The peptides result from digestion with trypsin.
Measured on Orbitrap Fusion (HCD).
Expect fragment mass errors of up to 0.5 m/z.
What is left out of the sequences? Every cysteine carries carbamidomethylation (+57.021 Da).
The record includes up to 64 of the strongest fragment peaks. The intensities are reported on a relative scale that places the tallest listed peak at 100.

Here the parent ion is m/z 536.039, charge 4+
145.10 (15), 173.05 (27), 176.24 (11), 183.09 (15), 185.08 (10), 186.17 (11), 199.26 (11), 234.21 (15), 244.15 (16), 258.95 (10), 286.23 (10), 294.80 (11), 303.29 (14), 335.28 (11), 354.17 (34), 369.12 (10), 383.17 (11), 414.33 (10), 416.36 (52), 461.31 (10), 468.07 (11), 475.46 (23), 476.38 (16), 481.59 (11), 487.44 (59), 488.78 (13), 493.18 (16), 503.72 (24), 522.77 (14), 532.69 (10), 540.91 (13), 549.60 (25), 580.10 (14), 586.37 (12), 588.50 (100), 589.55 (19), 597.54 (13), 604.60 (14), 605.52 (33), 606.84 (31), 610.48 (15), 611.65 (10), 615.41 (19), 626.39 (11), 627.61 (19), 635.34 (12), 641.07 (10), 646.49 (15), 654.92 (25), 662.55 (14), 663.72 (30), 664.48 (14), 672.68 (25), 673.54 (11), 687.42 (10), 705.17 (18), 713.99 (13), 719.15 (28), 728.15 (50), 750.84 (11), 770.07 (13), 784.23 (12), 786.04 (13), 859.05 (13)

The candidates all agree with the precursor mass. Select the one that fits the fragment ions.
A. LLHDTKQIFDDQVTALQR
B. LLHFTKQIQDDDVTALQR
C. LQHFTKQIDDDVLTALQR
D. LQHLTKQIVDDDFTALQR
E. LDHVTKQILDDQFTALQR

Answer: A
b and y ions with a match: 12 for A, 9 for B, 7 for C, 10 for D and 7 for E.

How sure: 99%
Annotated peaks: 199.26 = a2, 303.29 = y2, 416.36 = y3, 475.46 = b8^2, 487.44 = y4, 588.50 = y5, 589.55 = y5+i, 687.42 = y6, 728.15 = b12^2